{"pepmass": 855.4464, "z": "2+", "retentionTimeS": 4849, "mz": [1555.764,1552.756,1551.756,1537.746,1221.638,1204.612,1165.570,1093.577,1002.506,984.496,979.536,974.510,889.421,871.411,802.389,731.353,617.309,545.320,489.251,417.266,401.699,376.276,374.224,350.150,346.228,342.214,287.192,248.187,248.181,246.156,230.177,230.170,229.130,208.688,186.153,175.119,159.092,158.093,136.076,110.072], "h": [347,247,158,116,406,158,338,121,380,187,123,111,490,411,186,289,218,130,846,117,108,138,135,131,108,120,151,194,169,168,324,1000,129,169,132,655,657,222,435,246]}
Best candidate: [TMT6plex]-GSDQNASLYWLAR
Reliability: 99%
Chemical formula: C73[13C]4H117N20[15N]O23; Matched intensity: 77%; Bonds covered: 11 of 12; Organism: Homo sapiens; Order not fixed by the main ion series: W10-L11
Explained peaks: intact tag = 230.17, b3 = 489.25, imm(W) = 159.09, y1 = 175.12, b7 = 889.42, imm(Y) = 136.08, b7-H2O = 871.41, y10 = 1221.64, b8 = 1002.51, b9 = 1165.57, b5 = 731.35, y1-NH3 = 158.09, b4 = 617.31, b8-H2O = 984.50, b6 = 802.39, y2 = 246.16, y10-NH3 = 1204.61, b1 = 287.19, b2 = 374.22, int(YW) = 350.15, y4 = 545.32, y2-NH3 = 229.13, y8 = 979.54, y9 = 1093.58, y3-NH3 = 342.21, a8 = 974.51, a2 = 346.23

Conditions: Sample: Homo sapiens. Digestion of the proteins employed trypsin. Instrument and fragmentation method: Q Exactive HF, HCD.